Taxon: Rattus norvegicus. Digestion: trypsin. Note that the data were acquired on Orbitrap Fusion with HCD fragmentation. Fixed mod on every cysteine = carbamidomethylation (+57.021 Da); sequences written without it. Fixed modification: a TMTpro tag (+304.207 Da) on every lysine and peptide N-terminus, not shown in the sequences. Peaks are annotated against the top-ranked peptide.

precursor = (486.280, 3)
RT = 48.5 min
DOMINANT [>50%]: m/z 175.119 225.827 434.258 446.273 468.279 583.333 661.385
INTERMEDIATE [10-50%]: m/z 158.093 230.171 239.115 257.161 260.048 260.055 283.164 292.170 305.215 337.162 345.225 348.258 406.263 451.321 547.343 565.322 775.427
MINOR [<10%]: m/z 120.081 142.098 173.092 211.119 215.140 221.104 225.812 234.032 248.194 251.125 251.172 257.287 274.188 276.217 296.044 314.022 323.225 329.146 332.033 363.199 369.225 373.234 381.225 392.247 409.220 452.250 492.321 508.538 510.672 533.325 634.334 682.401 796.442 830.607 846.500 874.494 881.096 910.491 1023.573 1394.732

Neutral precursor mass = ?
Taking the proton mass 1.00728 off the m/z and then multiplying by 3 gives 1455.818 Da.

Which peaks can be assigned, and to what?
mz,ion
158.093,y1-NH3
173.092,TA internal
175.119,y1
211.119,HT-CO internal
221.104,HT-H2O internal
239.115,HT internal
257.161,y2-NH3
274.188,y2
283.164,y5-H2O²⁺
292.170,y5²⁺
305.215,cleaved tag
345.225,y3
406.263,a1
409.220,VHTA internal
434.258,b1
446.273,y4
547.343,b2
565.322,y5-H2O
583.333,y5
661.385,b3
682.401,y6
775.427,b4
796.442,y7
846.500,a5
874.494,b5
910.491,y8
1023.573,y9

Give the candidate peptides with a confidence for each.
{"ELNNVHTAVR": "very high"}

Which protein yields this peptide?
Vezatin (Vezt, Q5XI52), residues 426 to 435.

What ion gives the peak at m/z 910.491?
mz=910.491; ion=y8; description=the last 8 residues (NNVHTAVR), charge 1+

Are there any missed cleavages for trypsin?
Missed cleavages: none.

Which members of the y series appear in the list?
y1, y2, y3, y4, y5, y6, y7, y8 and y9.